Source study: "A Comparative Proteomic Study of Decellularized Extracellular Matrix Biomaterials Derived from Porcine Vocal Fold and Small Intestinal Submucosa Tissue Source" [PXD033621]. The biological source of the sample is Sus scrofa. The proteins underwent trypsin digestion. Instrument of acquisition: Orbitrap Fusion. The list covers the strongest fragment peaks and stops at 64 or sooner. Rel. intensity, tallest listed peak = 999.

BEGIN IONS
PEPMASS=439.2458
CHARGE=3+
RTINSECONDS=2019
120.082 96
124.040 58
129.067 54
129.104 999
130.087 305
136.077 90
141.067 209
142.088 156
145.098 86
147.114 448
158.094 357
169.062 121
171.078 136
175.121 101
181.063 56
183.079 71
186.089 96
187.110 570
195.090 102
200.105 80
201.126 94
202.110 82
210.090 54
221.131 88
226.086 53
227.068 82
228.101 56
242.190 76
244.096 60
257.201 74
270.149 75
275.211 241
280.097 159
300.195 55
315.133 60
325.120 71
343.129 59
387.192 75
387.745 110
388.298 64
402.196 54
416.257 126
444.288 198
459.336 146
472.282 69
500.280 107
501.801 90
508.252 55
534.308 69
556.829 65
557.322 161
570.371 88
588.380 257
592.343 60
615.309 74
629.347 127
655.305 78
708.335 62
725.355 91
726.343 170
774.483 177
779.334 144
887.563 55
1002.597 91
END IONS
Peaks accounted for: y1 +K = 147.11, y2 +K = 275.21, y3 +I = 388.30, y4 +A = 459.34, y5 +E = 588.38, y6 +K(cm) = 774.48, y6++ = 387.75, y7 +L = 887.56, y7++ = 444.29, y8 +D = 1002.60, y8++ = 501.80, b2 +NA = 186.09, y1-H2O = 129.10, y1-NH3 = 130.09, y2-H2O = 257.20, y5-H2O = 570.37, y9-H2O++ = 556.83, y9-NH3++ = 557.32, y10-H2O++ = 592.34, b2-NH3 = 169.06, a2 = 158.09, int. AQD = 315.13, int. K(cm)EA = 387.19, int. LK(cm)EA = 500.28
Call: NAQDLK(cm)EAIKK, moderate, 75%